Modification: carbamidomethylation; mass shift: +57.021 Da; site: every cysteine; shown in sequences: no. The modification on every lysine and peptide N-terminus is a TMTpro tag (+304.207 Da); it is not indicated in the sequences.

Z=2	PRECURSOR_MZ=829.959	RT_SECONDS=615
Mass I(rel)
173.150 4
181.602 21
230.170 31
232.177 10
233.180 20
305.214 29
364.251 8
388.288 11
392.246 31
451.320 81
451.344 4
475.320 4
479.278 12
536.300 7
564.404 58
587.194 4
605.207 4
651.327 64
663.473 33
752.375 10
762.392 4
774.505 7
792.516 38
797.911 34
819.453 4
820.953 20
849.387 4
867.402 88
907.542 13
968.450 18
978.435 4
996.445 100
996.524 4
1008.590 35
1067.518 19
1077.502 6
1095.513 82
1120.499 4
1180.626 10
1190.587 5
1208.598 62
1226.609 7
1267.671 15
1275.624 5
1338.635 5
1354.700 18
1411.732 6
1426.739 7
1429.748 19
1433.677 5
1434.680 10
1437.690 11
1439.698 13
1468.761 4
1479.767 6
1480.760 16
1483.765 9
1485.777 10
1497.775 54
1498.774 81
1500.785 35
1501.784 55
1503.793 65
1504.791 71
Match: SSGDTDEVLK (confidence 0.99)
Explained intensity: 55% | Bond coverage: 9 of 9 | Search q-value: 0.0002 | Peptide ends: one end was not made by the enzyme
Labelled peaks: 996.445 [b7] | 867.402 [b6] | 1095.513 [b8] | 451.320 [y1] | 651.327 [b4] | 1208.598 [b9] | 564.404 [y2] | 792.516 [y4] | 1008.590 [y6] | 663.473 [y3] | 392.246 [b1] | 305.214 [whole tag] | 820.953 [prec-H2O(2+)] | 1067.518 [a8] | 968.450 [a7] | 1267.671 [y9] | 907.542 [y5] | 479.278 [b2] | 752.375 [b5] | 364.251 [a1] | 774.505 [y4-H2O] | 536.300 [b3] | 1077.502 [b8-H2O] | 1190.587 [b9-H2O] | 978.435 [b7-H2O] | 849.387 [b6-H2O]

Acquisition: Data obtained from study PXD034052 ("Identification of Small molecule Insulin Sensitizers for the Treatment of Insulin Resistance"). Species of origin: Mus musculus. Recorded for this sample: multiplex: pooled TMTpro-16plex channels of mixed experimental conditions. The peptides come from proteins digested with trypsin. Fragmentation by HCD; spectra measured on Orbitrap Eclipse.